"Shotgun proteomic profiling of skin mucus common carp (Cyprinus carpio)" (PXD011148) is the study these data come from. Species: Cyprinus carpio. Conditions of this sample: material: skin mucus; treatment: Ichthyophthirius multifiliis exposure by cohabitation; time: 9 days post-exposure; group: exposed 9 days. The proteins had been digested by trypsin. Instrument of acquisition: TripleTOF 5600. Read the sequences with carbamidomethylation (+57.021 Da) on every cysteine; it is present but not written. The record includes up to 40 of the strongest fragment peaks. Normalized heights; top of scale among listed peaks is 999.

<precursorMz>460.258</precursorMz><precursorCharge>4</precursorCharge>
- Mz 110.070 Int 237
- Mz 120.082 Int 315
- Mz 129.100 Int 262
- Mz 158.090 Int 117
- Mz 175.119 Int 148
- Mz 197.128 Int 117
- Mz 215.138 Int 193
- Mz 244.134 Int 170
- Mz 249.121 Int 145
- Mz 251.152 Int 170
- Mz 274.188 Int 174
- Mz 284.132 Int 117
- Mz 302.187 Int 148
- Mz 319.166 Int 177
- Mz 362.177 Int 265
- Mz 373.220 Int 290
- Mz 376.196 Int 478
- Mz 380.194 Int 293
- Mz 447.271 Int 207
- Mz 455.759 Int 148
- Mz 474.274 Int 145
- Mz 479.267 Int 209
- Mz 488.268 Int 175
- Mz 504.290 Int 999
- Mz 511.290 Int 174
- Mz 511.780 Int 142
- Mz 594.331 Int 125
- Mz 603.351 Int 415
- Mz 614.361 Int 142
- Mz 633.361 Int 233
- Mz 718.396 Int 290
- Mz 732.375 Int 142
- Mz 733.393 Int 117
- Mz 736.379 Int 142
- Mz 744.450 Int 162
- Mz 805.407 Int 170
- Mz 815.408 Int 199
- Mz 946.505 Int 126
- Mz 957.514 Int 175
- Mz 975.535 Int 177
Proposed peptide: ELHITAAKEIEVGGSRK
How sure: 0.90
Close rivals: nothing close
Calculated mass: 1837.0058 Da
Cleavages seen: 5 of 16
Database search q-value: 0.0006
Stretches of unproven order: E1-H3, I4-T5, A6-E11, G14-K17
Fragment assignments: imm(H) = 110.070, a(2) = 215.138, y(5)-NH3²⁺ = 244.134, int(LH) = 251.152, y(6)²⁺ = 302.187, b(3)-H2O = 362.177, y(3)-NH3 = 373.220, b(3) = 380.194, y(4) = 447.271, p-H2O⁴⁺ = 455.759, b(9)-H2O²⁺ = 488.268, y(5) = 504.290, b(5) = 594.331, y(6) = 603.351, b(7)-H2O = 718.396, y(9)-NH3 = 957.514, b(9)-H2O = 975.535